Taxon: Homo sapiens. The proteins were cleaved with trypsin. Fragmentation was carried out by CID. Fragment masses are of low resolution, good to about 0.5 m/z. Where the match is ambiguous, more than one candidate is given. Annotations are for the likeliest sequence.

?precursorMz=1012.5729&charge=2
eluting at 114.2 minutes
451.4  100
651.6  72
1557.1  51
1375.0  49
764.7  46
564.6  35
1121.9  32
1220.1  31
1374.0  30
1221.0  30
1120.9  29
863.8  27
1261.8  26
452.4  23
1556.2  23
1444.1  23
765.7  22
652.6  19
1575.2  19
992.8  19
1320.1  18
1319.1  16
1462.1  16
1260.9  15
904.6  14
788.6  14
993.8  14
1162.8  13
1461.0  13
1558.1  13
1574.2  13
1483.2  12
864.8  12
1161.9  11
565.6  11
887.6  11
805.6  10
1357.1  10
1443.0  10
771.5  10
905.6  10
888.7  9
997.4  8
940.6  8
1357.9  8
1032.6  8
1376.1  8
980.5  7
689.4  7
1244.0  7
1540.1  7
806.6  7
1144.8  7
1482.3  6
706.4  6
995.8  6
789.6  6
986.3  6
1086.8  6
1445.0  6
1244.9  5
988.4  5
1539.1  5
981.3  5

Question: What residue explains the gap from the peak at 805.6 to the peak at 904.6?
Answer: For a gap of 99.0, the match is valine (V), with residue mass 99.1.

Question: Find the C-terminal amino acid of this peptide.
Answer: K, that is, lysine.

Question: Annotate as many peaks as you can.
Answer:
451.4 → y1
564.6 → y2
651.6 → y3
764.7 → y4
863.8 → y5
992.8 → y6
1120.9 → y7
1220.1 → y8
1319.1 → y9
1482.3 → y10
706.4 → b7
805.6 → b8
904.6 → b9
1032.6 → b10
1161.9 → b11
1260.9 → b12
1374.0 → b13
1461.0 → b14
1574.2 → b15
689.4 → b7-NH3
788.6 → b8-NH3
887.6 → b9-NH3
1144.8 → b11-NH3
1244.0 → b12-NH3
1443.0 → b14-H2O
452.4 → y1 13C
565.6 → y2 13C
652.6 → y3 13C
765.7 → y4 13C
789.6 → b8-NH3 13C
806.6 → b8 13C
864.8 → y5 13C
905.6 → b9 13C
993.8 → y6 13C
1221.0 → y8 13C
1244.9 → b12-NH3 13C

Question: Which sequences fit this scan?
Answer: {"SGGVNQYVVQEVLSIK(+304.21)": "almost certain"}

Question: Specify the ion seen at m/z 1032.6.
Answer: What appears at m/z 1032.6 is b10, namely the first 10 residues (SGGVNQYVVQ), charge 1+.

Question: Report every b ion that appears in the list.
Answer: b7, b8, b9, b10, b11, b12, b13, b14 and b15.

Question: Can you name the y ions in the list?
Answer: y1, y2, y3, y4, y5, y6, y7, y8, y9 and y10.